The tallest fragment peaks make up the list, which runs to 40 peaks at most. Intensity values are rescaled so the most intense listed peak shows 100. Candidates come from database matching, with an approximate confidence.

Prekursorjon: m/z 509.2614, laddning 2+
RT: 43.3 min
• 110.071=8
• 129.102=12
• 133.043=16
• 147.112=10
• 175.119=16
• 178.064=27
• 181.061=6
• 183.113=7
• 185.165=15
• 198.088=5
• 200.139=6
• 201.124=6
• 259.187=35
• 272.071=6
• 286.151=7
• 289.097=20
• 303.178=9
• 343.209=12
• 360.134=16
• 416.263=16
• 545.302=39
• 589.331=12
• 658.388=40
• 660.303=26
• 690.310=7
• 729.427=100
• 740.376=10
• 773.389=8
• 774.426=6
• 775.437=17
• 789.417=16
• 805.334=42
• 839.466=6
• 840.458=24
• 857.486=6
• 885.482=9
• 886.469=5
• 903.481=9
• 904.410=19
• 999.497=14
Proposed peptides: {"C(+57.02)QAIEIQR": 0.99}
Modifications: carbamidomethylation on C1 | Precursor error: +0.9 ppm | Intensity explained: 48% | Backbone bonds with an ion: 7 of 7 | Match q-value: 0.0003 | Protein match: Cilia- and flagella-associated protein 45 (g.23216, A0A1B6F740) | Residues: 155-162 | Observed mass: 1016.508 Da
Matched peaks: y1 +R 175.119, y2 +Q 303.178, y3 +I 416.263, y4 +E 545.302, y5 +I 658.388, y6 +A 729.427, y7 +Q 857.486, b2 +C(+57.02)Q 289.097, b3 +A 360.134, y2-NH3 286.151, y7-H2O 839.466, y7-NH3 840.458, b2-NH3 272.071, a1 133.043

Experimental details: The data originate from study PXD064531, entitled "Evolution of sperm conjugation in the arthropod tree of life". Sample details: organism: Cuerna striata; material: spermatostyles (pooled from several males); extract: SDS-PAGE gel slice, in-gel tryptic digest; fraction: gel slice 3. Proteolytic enzyme: trypsin. The instrument used was Orbitrap Fusion Lumos.